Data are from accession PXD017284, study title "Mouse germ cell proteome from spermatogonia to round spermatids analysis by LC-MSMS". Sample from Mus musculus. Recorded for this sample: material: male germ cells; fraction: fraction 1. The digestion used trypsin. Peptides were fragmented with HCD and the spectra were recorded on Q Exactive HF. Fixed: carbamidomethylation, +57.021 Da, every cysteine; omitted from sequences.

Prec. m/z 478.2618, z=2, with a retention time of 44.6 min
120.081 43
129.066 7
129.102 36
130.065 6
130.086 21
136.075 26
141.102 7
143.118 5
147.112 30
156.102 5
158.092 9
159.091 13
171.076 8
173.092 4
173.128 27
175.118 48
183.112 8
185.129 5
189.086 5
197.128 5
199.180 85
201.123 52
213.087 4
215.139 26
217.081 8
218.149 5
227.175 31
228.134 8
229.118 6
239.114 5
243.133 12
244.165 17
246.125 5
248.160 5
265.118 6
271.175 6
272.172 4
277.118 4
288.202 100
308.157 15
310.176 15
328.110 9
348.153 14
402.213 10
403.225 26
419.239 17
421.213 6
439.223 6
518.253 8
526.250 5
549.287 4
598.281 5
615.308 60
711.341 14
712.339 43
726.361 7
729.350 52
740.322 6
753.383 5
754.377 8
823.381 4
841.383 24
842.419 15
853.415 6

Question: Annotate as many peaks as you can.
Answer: 158.092 y1-NH3 | 175.118 y1 | 199.180 a2 | 201.123 internal DL-CO | 213.087 internal PD | 227.175 b2 | 228.134 internal LN | 229.118 internal DL | 271.175 y2-NH3 | 288.202 y2 | 308.157 y5++ | 328.110 internal PDD | 403.225 y3 | 518.253 y4 | 598.281 y5-NH3 | 615.308 y5 | 711.341 y6-H2O | 729.350 y6

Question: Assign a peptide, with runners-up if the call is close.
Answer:
* LLNPDDLR | 0.99

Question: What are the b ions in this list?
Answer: b2.

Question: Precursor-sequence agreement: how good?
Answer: Error -4.6 ppm vs. calculated m/z 478.2640.

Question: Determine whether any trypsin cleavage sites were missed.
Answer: No missed cleavages.

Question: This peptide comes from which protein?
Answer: Ankyrin repeat and LEM domain-containing protein 2 (Ankle2, Q6P1H6), residues 76 to 83.